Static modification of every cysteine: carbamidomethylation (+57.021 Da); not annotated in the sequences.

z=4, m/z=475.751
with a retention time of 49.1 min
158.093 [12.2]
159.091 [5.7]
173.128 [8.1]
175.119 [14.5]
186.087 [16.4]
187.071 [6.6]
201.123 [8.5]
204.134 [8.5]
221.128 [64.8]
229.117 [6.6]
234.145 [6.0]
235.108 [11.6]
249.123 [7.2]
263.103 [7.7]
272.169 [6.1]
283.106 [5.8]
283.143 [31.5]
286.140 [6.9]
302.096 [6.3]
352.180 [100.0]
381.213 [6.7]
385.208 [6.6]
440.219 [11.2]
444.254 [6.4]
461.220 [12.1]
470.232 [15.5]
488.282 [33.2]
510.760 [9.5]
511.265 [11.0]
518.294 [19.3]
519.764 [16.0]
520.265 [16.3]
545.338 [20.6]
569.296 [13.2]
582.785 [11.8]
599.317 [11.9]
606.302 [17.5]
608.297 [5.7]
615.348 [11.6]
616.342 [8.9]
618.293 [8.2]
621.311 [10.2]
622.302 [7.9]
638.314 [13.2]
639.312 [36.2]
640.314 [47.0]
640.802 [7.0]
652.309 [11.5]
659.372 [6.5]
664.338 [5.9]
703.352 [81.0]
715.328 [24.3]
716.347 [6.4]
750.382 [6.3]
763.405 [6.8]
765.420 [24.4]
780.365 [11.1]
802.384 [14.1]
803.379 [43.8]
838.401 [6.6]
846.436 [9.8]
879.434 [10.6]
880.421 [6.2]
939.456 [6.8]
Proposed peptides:
- AKHEVSGETVVFQGGGLGK	90%
Molecular formula: C83H134N24O27; Intensity explained: 17%; Backbone bonds with an ion: 7 of 18; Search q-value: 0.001; Protein: Proteasome adapter and scaffold protein ECM29 (Ecpas, A0A9J7JAL6); Position in protein: 1038-1056; Observed mass: 1898.975 Da
Identified fragments:
204.134,y2
461.220,b9-H2O^2
470.232,b9^2
488.282,y6
510.760,b10-H2O^2
511.265,b10-H2O^2 13C
519.764,b10^2
520.265,b10^2 13C
569.296,b11^2
599.317,y7-NH3
616.342,y7
763.405,y8
838.401,b8
939.456,b9

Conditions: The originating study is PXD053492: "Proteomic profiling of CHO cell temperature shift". This sample is of Cricetulus griseus origin. Experimental condition: strain: CHO-K1 (monoclonal antibody producing); material: cells; medium: SFM-II; treatment: temperature shift to 31 °C. Cleavage enzyme: trypsin. Acquisition: HCD on Orbitrap Eclipse.